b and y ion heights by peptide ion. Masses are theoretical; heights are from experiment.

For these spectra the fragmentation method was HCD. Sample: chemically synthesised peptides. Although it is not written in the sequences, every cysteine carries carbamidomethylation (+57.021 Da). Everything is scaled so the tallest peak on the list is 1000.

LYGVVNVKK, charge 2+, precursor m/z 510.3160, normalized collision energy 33
147.113=170 y1,
275.208=150 y2,
277.155=170 b2,
334.176=140 b3,
372.242=40 y7(2+),
374.276=60 y3,
433.245=10 b4,
453.774=120 y8(2+),
488.319=130 y4,
587.388=240 y5,
686.456=70 y6,
743.477=1000 y7,
745.424=50 b7,
906.541=310 y8

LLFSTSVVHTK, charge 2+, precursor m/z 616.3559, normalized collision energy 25
147.113=20 y1,
227.175=720 b2,
248.160=80 y2,
374.244=130 b3,
385.219=130 y3,
386.222=30 y7(2+),
429.738=30 y8(2+),
461.276=50 b4,
484.288=100 y4,
503.272=770 y9(2+),
559.814=200 y10(2+),
562.324=20 b5,
583.356=70 y5,
670.388=210 y6,
748.424=10 b7,
771.436=240 y7,
858.468=510 y8,
984.551=40 b9,
1005.536=1000 y9,
1085.599=20 b10,
1118.620=40 y10

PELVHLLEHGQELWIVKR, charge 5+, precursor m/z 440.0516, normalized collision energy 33
175.119=470 y1,
201.645=50 y3(2+),
227.103=270 b2,
258.187=60 y4(2+),
288.661=100 b5(2+),
303.214=370 y2,
340.187=290 b3,
345.203=90 b6(2+),
351.227=70 y5(2+),
356.866=60 b9(3+),
401.745=10 b7(2+),
402.282=1000 y3,
407.769=20 y6(2+),
418.559=120 b11(3+),
439.255=130 b4,
461.574=190 b12(3+),
466.266=50 b8(2+),
515.366=570 y4,
563.306=70 b10(2+),
564.830=60 y9(2+),
576.314=130 b5,
586.665=20 y14(3+),
627.336=200 b11(2+),
633.359=110 y10(2+),
689.398=70 b6,
691.857=350 b12(2+),
701.446=310 y5,
748.399=60 b13(2+),
754.423=20 y12(2+),
802.482=10 b7,
810.965=20 y13(2+),
814.530=80 y6,
931.525=40 b8,
943.572=50 y7,
1128.652=20 y9

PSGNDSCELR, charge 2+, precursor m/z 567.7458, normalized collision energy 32
175.119=240 y1,
185.092=200 b2,
242.114=40 b3,
288.203=150 y2,
356.156=40 b4,
417.246=20 y3,
471.183=70 b5,
577.276=90 y4,
664.308=330 y5,
779.335=150 y6,
847.289=10 b8,
893.378=130 y7,
950.400=610 y8,
1037.432=1000 y9

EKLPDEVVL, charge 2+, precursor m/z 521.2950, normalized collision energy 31
132.102=600 y1,
231.170=530 y2,
258.145=70 b2,
356.679=40 b6(2+),
371.229=170 b3,
583.309=40 b5,
712.351=440 b6,
784.445=40 y7,
811.420=1000 b7,
910.488=210 b8

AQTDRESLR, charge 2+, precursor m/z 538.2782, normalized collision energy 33
175.119=908 y1,
200.103=510 b2,
288.203=61 y2,
330.693=1000 y5(2+),
375.235=306 y3,
388.206=194 y6(2+),
438.730=163 y7(2+),
502.760=71 y8(2+),
504.278=143 y4,
572.279=122 b5,
701.321=163 b6,
788.353=163 b7,
901.437=428 b8